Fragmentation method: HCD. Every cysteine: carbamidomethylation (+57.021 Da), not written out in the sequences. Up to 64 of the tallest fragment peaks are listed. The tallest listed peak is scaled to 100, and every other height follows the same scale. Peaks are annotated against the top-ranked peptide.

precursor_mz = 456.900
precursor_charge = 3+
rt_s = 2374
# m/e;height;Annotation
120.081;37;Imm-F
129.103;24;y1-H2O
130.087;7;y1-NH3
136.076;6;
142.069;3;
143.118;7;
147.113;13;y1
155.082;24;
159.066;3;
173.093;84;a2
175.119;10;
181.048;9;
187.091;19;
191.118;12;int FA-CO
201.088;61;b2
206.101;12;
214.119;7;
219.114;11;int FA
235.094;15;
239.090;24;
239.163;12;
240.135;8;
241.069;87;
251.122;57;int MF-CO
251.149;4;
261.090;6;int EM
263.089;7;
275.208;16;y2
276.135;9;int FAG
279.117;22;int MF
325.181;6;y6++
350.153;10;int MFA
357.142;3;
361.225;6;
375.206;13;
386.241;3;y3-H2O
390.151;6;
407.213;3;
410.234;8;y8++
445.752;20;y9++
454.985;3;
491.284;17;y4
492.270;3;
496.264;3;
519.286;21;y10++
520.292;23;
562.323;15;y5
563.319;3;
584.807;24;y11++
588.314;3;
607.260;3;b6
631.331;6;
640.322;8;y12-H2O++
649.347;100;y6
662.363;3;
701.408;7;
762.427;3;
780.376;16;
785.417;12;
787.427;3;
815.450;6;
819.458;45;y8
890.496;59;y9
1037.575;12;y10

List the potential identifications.
AEMFAGISASEKK (almost certain)

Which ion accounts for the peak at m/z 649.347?
The peak at m/z 649.347 belongs to y6, i.e. the last 6 residues (SASEKK), charge 1+.

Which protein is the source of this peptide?
Aryl hydrocarbon receptor nuclear translocator 2 (ARNT2, Q9HBZ2), residues 496 to 508.

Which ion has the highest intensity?
At m/z 649.347 the ion is y6, which denotes the last 6 residues (SASEKK), charge 1+.

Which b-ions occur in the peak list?
b2 and b6.